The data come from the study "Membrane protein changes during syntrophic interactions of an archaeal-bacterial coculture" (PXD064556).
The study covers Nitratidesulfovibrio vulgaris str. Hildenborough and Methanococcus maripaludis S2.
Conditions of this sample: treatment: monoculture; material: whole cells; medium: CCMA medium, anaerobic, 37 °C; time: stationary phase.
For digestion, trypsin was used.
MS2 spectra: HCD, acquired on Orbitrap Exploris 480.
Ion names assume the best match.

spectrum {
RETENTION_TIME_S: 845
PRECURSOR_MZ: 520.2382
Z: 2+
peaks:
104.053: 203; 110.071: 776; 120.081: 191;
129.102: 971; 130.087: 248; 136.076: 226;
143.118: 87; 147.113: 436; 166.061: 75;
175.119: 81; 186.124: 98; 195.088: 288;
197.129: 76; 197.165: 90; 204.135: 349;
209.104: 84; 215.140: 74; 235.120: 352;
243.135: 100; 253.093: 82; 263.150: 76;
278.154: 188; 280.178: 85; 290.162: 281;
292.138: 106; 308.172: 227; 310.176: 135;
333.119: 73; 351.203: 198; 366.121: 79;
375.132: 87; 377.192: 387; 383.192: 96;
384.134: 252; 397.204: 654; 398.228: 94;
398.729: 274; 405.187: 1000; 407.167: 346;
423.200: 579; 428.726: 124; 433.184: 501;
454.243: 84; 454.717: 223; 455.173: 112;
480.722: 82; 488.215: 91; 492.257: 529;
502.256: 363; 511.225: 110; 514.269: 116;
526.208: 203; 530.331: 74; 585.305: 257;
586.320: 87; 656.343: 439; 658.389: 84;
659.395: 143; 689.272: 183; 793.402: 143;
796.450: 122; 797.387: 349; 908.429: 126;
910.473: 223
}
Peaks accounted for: 147.113: y1 +K; 204.135: y2 +G; 351.203: y3 +F; 514.269: y4 +Y; 585.305: y5 +A; 656.343: y6 +A; 793.402: y7 +H; 397.204: y7++; 908.429: y8 +D; 454.717: y8++; 384.134: b3 +MDH; 455.173: b4 +A; 526.208: b5 +A; 689.272: b6 +Y; 129.102: y1-H2O; 130.087: y1-NH3; 186.124: y2-H2O; 366.121: b3-H2O; 104.053: imm(M); 110.071: imm(H); 120.081: imm(F); 136.076: imm(Y)
Top hit: MDHAAYFGK
How sure: high, 99%
Modifications: none | Precursor mass error: +2.4 ppm | Matched intensity: 44% | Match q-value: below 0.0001 | Precursor neutral mass: 1038.462 Da | Order not fixed by the main ion series: none